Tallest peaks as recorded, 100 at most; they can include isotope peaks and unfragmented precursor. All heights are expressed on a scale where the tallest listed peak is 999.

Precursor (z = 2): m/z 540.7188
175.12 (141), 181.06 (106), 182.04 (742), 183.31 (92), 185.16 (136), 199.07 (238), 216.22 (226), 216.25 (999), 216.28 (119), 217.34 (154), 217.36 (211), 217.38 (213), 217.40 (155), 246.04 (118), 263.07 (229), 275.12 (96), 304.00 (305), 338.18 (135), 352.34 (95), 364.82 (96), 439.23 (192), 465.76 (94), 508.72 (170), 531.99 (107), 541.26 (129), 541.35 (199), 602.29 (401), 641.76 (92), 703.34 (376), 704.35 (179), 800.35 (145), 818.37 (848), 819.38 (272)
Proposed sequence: DM[+15.9949]DTYTYR, probability 0.99
Chemical formula: C45H65N11O18S
Calculated monoisotopic mass: 1079.4230 Da
Organism: Danio rerio
Residues the ladder does not order: D1-M2
Peaks accounted for: [(175.12, "y1"), (199.07, "b2-CH4SO"), (263.07, "b2"), (338.18, "y2"), (439.23, "y3"), (508.72, "precursor-CH4SO²⁺"), (602.29, "y4"), (703.34, "y5"), (704.35, "y5+i"), (800.35, "y6-H2O"), (818.37, "y6"), (819.38, "y6+i")]

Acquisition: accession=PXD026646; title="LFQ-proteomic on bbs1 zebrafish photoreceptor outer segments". Sample: Danio rerio. Sample conditions: material: photoreceptor outer segments (retina); genotype: wild type sibling; time: adult, 5 months; extract: sucrose gradient enriched outer segments. Proteins were cut into peptides with trypsin. Tandem mass spectra were obtained on Q Exactive HF by means of HCD fragmentation.